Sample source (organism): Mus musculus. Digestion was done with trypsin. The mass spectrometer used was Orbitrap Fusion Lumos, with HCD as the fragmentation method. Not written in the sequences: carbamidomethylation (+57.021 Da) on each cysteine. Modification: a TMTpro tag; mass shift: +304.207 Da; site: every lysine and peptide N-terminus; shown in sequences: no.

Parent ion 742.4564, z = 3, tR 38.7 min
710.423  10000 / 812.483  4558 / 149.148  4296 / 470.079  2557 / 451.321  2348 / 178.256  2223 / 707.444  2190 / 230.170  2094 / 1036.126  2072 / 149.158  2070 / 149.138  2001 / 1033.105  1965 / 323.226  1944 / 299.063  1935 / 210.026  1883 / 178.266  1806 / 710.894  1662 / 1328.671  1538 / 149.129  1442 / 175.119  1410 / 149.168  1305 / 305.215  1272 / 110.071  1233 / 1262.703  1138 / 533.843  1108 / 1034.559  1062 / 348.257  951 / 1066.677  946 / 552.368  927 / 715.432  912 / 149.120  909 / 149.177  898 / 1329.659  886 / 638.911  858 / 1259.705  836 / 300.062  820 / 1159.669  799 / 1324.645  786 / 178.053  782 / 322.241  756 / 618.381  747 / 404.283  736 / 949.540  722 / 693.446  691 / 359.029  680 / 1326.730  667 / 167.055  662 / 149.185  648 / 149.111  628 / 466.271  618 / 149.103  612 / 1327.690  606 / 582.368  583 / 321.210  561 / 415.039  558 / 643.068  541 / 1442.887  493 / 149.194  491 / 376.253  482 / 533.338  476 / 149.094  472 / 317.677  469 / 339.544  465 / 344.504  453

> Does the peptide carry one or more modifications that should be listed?
No, there is none to report.

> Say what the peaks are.
y1 451.321, y2 552.368, y3 715.432, y4 812.483, y5 949.540, y7 1159.669, b1 404.283, b4 1066.677, b4++ 533.843, b5++ 582.368, b6++ 638.911, b7++ 707.444, y5-H2O++ 466.271, Imm-H 110.071, intact tag 305.215

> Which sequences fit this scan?
1. VTKEPIHPYTK (0.99)

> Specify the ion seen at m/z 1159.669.
At m/z 1159.669 the ion is y7, which denotes the last 7 residues (PIHPYTK), charge 1+.